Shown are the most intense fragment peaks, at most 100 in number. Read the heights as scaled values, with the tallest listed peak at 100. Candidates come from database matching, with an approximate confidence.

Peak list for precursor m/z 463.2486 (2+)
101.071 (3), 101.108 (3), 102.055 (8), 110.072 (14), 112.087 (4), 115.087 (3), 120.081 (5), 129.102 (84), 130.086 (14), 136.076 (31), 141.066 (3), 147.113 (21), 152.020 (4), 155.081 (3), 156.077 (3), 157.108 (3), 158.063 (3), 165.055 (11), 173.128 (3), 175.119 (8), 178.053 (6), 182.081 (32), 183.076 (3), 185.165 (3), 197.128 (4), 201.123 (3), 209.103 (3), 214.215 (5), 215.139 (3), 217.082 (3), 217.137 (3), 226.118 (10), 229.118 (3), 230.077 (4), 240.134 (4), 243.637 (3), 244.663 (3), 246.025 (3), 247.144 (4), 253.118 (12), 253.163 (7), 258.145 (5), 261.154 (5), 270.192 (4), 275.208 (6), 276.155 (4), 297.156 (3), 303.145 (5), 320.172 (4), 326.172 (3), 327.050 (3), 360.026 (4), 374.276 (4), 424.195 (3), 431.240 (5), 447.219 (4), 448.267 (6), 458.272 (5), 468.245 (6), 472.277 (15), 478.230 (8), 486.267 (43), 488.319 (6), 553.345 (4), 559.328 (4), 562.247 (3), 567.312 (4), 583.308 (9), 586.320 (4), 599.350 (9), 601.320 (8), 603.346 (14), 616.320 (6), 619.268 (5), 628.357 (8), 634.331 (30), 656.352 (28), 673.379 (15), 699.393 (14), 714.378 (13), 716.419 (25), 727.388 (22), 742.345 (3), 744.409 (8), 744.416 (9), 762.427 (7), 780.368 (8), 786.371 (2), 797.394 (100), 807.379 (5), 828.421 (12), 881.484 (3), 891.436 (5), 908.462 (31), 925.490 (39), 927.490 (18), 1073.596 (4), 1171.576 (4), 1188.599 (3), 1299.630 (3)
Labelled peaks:
y1 +Y: 182.081
y2 +A: 253.118
y4 +PQ: 478.230
y5 +R: 634.331
y6 +Y: 797.394
b3 +KYR: 448.267
b5 +PQ: 673.379
b6 +A: 744.416
y6-NH3: 780.368
b3-NH3: 431.240
b5-NH3: 656.352
b6-NH3: 727.388
a1: 101.108
a6: 716.419
parent: 925.490
int. PQA: 297.156
immonium Q: 101.071
immonium R-NH3: 112.087
immonium Y: 136.076
Proposed peptide: KYRPQAY
Confidence: near certain
Formula: C43H64N12O11 | Mass error: +1.0 ppm | Share of listed intensity explained: 39% | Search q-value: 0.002 | Measured neutral mass: 924.483 Da | Stretches of unproven order: P4-Q5

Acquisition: Sample from Nicotiana benthamiana. Enzyme: trypsin. Fragment peaks have been charge-reduced to 1+ wherever their charge could be determined.